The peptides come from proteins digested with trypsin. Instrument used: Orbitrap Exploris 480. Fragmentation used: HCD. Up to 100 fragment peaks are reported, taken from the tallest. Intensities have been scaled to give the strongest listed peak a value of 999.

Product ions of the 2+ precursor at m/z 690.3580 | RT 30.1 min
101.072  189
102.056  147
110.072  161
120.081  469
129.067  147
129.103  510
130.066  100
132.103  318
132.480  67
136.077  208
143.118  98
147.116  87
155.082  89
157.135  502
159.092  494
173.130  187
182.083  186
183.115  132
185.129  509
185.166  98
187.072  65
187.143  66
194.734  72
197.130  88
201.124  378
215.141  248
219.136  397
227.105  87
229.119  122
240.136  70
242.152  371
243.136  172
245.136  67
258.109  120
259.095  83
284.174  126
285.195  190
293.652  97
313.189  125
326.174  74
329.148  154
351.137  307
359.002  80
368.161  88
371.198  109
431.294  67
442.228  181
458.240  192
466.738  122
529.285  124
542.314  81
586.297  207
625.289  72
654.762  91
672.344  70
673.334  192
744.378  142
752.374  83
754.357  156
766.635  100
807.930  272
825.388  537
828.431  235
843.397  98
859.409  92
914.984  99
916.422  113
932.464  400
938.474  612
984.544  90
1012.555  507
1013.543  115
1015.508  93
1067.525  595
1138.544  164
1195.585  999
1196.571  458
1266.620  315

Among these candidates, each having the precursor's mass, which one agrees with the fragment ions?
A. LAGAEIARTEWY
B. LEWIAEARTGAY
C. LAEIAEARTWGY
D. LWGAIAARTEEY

The answer is A, LAGAEIARTEWY.

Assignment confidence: confident, 99%
Peak labels: {"101.072": "int. AG-CO", "102.056": "imm E", "129.067": "int. AG", "136.077": "imm Y", "157.135": "a2+", "159.092": "imm W", "182.083": "y1+", "185.129": "b2+", "215.141": "int. EI-CO", "242.152": "b3+", "243.136": "int. EI", "258.109": "int. GAE", "285.195": "a4+", "313.189": "b4+", "329.148": "int. AGAE", "368.161": "y2+", "442.228": "b5+", "458.240": "int. ARTE", "625.289": "y11-NH3++", "754.357": "y5+", "825.388": "y6+", "938.474": "y7+", "1012.555": "b10+", "1067.525": "y8+", "1138.544": "y9+", "1195.585": "y10+", "1266.620": "y11+"}